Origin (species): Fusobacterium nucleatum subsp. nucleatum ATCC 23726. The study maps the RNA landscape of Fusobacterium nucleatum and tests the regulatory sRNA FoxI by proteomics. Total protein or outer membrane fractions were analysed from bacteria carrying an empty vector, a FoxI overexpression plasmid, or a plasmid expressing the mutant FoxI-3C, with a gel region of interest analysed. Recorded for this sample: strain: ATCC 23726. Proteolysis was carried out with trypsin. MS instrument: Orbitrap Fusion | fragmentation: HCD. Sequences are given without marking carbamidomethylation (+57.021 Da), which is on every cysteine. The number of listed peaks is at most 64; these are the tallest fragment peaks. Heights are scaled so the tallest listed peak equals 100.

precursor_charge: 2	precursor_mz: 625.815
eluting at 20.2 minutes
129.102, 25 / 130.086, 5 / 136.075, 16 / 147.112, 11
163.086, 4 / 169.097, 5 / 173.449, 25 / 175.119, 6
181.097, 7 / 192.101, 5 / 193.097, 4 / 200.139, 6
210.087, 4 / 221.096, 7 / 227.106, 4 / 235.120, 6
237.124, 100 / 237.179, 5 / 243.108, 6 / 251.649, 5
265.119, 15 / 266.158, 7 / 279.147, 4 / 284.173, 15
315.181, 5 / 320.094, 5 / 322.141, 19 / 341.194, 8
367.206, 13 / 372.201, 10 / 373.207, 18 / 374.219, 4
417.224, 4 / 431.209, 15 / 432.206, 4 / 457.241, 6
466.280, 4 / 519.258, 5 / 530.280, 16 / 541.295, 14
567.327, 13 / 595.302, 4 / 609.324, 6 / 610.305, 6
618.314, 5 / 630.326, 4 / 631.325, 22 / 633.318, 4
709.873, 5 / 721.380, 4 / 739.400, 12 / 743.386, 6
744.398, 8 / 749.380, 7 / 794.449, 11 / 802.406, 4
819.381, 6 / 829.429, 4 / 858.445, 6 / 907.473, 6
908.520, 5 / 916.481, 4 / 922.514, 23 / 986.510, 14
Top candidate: TYGANITVM(+15.99)HK (confidence 0.99)
Calculated monoisotopic mass: 1249.6125 Da
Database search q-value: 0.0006
From protein: Efflux ABC transporter, permease protein (HMPREF0397_0849, D5RCB4)
Residues: 51-61
Observed mass: 1249.615 Da
Fragment matches:
129.102, 25 y1-H2O / 130.086, 5 y1-NH3 / 136.075, 16 Imm-Y / 147.112, 11 y1
163.086, 4 unassigned / 169.097, 5 unassigned / 173.449, 25 unassigned / 175.119, 6 unassigned
181.097, 7 unassigned / 192.101, 5 unassigned / 193.097, 4 unassigned / 200.139, 6 unassigned
210.087, 4 unassigned / 221.096, 7 unassigned / 227.106, 4 unassigned / 235.120, 6 unassigned
237.124, 100 a2 / 237.179, 5 unassigned / 243.108, 6 int(GAN) / 251.649, 5 unassigned
265.119, 15 b2 / 266.158, 7 unassigned / 279.147, 4 unassigned / 284.173, 15 y2
315.181, 5 unassigned / 320.094, 5 unassigned / 322.141, 19 b3 / 341.194, 8 unassigned
367.206, 13 unassigned / 372.201, 10 unassigned / 373.207, 18 unassigned / 374.219, 4 unassigned
417.224, 4 unassigned / 431.209, 15 y3 / 432.206, 4 unassigned / 457.241, 6 unassigned
466.280, 4 y4-CH4SO / 519.258, 5 unassigned / 530.280, 16 y4 / 541.295, 14 unassigned
567.327, 13 y5-CH4SO / 595.302, 4 unassigned / 609.324, 6 unassigned / 610.305, 6 unassigned
618.314, 5 unassigned / 630.326, 4 unassigned / 631.325, 22 y5 / 633.318, 4 unassigned
709.873, 5 unassigned / 721.380, 4 unassigned / 739.400, 12 unassigned / 743.386, 6 unassigned
744.398, 8 unassigned / 749.380, 7 unassigned / 794.449, 11 unassigned / 802.406, 4 b8-H2O
819.381, 6 unassigned / 829.429, 4 unassigned / 858.445, 6 y7 / 907.473, 6 unassigned
908.520, 5 unassigned / 916.481, 4 unassigned / 922.514, 23 y9-CH4SO / 986.510, 14 y9